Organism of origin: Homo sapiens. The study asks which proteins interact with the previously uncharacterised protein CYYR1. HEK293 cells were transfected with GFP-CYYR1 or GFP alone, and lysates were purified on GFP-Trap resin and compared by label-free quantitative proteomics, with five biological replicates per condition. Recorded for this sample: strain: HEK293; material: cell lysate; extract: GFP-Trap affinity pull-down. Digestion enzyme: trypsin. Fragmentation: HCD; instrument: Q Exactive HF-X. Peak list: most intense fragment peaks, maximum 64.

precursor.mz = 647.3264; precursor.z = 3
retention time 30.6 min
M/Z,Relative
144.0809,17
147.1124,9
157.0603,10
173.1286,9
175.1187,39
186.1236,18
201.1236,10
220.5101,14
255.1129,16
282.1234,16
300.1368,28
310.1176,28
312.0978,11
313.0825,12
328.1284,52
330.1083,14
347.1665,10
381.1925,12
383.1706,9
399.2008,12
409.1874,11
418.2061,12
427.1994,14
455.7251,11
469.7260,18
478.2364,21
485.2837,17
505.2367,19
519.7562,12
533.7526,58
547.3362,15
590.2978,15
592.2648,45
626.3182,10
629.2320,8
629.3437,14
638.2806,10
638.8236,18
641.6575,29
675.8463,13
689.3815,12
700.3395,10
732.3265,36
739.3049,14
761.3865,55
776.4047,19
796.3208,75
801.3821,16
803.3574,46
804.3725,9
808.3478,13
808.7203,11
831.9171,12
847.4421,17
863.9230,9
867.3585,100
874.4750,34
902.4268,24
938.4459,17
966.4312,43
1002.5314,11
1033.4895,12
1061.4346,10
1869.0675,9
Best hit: SGDRNGLTHQLGGLSQGSR
Reliability: fairly confident
Mods: none; Calculated monoisotopic mass: 1938.9620 Da; Mass error: -2.4 ppm; Bonds covered: 6 of 18; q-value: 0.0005; Taxon: Homo sapiens
Assigned peaks:
533.75	b(10)++
761.39	y(8)+
175.12	y(1)+
874.48	y(9)+
641.66	parent-NH3+++
469.73	b(9)++
938.45	b(9)+
801.38	b(8)+
590.30	b(11)++
629.34	y(6)-H2O+
381.19	y(8)++
1002.53	y(10)+
700.34	b(7)+